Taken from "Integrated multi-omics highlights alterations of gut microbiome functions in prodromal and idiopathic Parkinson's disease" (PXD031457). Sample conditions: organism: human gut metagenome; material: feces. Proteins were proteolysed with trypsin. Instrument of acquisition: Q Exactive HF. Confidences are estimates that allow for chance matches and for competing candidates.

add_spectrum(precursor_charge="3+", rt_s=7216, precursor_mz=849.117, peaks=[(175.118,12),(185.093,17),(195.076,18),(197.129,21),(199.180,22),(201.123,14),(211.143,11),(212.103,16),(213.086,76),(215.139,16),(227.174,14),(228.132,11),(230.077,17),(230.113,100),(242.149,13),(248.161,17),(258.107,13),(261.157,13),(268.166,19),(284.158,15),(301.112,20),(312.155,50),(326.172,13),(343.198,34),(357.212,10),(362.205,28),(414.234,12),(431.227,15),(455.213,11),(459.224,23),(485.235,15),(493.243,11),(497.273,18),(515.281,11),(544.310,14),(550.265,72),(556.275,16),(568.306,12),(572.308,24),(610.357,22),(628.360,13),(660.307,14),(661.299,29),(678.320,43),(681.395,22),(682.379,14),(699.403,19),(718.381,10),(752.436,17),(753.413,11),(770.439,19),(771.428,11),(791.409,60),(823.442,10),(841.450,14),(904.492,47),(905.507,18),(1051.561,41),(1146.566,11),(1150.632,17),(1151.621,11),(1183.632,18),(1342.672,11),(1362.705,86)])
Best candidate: TQIATLAAADNLPDVFLLQGMNTK, 99%
Calculated monoisotopic mass: 2544.3258 Da
Intensity explained: 81%
Bond coverage: 17 of 23
Observed mass: 2544.329 Da
Residues whose order the peaks leave open: T1-Q2, A9-L12, P13-D14, T23-K24
Assigned peaks:
230.113,b2
1362.705,y12
213.086,b2-NH3
550.265,y5
791.409,y7
312.155,int PDV
904.492,y8
678.320,y6
1051.561,y9
343.198,b3
661.299,y6-NH3
362.205,y3
572.308,int PDVFL
459.224,int PDVF
199.180,int LL-CO
610.357,b6-H2O
681.395,b7-H2O
197.129,int TL-H2O
301.112,int ADN
770.439,b8
699.403,b7
1183.632,b12
497.273,b5-H2O
1150.632,y10
230.077,int DN
248.161,y2
752.436,b8-H2O
215.139,int TL
212.103,b2-H2O
660.307,y6-H2O
227.174,int LL
682.379,b7-NH3
261.157,int FL
242.149,int QI
326.172,b3-NH3
628.360,b6
258.107,int AAD
414.234,b4
753.413,b8-NH3
493.243,y4
515.281,b5
211.143,int LP
228.132,int NL
357.212,int ATLA